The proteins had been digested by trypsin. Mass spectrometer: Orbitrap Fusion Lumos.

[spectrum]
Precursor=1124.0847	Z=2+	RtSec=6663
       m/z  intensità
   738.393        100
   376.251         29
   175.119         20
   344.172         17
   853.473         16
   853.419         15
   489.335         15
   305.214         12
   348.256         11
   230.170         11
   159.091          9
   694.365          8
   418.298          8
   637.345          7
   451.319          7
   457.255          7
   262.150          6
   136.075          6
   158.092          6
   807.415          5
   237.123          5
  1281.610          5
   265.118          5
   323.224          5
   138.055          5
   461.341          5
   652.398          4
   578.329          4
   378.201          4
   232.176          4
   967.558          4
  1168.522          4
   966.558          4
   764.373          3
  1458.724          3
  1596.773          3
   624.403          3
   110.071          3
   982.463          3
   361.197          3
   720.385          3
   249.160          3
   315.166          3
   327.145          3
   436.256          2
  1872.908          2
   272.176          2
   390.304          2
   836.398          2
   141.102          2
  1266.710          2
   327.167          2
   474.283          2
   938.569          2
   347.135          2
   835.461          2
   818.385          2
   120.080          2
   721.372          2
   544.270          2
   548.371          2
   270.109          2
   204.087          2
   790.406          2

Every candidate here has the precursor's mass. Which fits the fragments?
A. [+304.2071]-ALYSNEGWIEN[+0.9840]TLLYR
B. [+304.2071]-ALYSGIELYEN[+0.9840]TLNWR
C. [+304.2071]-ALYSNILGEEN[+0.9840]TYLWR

Chosen: C ([+304.2071]-ALYSNILGEEN[+0.9840]TYLWR). The matched b and y ions number 5 for A, 5 for B and 14 for C.

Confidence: firm, 99%
Peak assignments: 738.393: y5; 376.251: b1; 175.119: y1; 344.172: y2-17; 853.473: b5; 853.419: y6; 489.335: b2; 305.214: whole tag; 348.256: a1; 159.091: immonium W; 637.345: y4; 457.255: y3-17; 136.075: immonium Y; 158.092: y1-17; 237.123: int. TY-28; 1281.610: y10; 265.118: int. TY; 461.341: a2; 652.398: b3; 378.201: int. TYL; 967.558: b6 isotope; 1168.522: y9; 966.558: b6; 624.403: a3; 982.463: y7; 361.197: y2; 720.385: y5-18; 315.166: int. SNI; 836.398: y6-17; 474.283: y3; 835.461: b5-18; 721.372: y5-17